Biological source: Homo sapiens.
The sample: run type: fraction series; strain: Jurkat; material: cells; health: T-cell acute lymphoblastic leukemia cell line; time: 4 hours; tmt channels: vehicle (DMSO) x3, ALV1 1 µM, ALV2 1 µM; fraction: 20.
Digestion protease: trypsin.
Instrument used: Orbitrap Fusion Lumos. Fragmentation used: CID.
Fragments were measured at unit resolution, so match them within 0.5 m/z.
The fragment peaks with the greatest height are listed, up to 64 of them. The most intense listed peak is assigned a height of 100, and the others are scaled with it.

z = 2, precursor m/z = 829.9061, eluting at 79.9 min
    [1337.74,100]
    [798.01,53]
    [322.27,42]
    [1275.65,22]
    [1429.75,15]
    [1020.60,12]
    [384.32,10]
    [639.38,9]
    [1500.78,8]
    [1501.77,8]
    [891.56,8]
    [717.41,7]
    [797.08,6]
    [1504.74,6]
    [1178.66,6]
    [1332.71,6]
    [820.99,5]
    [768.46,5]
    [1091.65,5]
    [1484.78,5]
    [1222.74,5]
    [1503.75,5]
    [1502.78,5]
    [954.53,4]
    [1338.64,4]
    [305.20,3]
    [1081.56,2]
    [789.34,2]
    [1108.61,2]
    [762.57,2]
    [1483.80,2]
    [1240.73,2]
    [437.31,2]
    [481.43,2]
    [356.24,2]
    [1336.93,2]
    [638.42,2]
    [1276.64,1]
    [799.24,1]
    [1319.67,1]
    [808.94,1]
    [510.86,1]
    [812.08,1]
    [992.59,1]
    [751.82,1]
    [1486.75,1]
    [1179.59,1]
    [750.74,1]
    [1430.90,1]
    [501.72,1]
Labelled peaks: b(11) 1337.74 | y(2) 322.27 | y(11) 1275.65 | b(8) 1020.60 | b(2) 384.32 | y(5) 639.38 | b(7) 891.56 | y(10) 1178.66 | y(12) 1332.71 | precursor-H2O^2 820.99 | y(6) 768.46 | b(9) 1091.65 | b(12) 1484.78 | b(10) 1222.74 | b(11) 13C 1338.64 | y(2)-NH3 305.20 | y(9) 1081.56 | b(6) 762.57 | y(3) 437.31 | y(11) 13C 1276.64 | b(11)-H2O 1319.67 | y(10) 13C 1179.59
Proposed sequence: (+229.16)-PGPPPSEEAMDFR, probability 0.99
Modified residues: a TMT 6/10/11-plex tag on the N-terminus
Formula: C70[13C]4H112N17[15N]O23S
Precursor error: +0.2 ppm
Intensity explained: 64%
Bonds covered: 11 of 12
Protein match: Symplekin (SYMPK, Q92797)
Residues: 1180-1192
Taxon: Homo sapiens
Observed mass: 1657.798 Da